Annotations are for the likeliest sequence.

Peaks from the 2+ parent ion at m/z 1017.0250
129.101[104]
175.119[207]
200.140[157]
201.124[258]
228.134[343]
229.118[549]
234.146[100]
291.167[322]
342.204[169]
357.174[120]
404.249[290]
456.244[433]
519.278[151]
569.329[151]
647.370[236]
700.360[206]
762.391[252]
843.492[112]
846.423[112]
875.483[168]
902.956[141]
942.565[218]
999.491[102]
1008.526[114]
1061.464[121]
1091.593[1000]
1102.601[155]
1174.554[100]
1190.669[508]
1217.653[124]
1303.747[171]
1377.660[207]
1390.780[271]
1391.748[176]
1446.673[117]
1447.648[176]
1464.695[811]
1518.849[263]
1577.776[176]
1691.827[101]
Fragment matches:
234.146,y2 +SK
291.167,y3 +G
404.249,y4 +I
519.278,y5 +D
647.370,y6 +K
762.391,y7 +D
875.483,y8 +L
1102.601,y10 +NL
1217.653,y11 +D
1377.660,y12 +C(+57.02)
1464.695,y13 +S
1577.776,y14 +I
1691.827,y15 +N
846.423,y15 2+
902.956,y16 2+ +L
229.118,b2 +VE
342.204,b3 +L
456.244,b4 +N
569.329,b5 +I
129.101,y1-H2O
1446.673,y13-H2O
1447.648,y13-NH3
201.124,a2
200.140,LN-CO internal
228.134,LN internal
357.174,ELN internal
Best match: VELNISC(+57.02)DNLLDKDIGSK - 90%
Calculated mass: 2032.0147 Da
Bonds covered: 14 of 17
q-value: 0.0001
From protein: Copine-3 (CPNE3, A5PJY9)
Residues: 9-26
Neutral mass: 2032.035 Da
Stretches of unproven order: V1-E2, N9-L10, S17-K18

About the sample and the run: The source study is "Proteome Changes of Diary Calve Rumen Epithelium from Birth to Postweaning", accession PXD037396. The analysed material came from Bos taurus. Conditions of this sample: strain: Holstein; material: rumen epithelium. Protein cleavage by trypsin. Acquired on Q Exactive HF with HCD.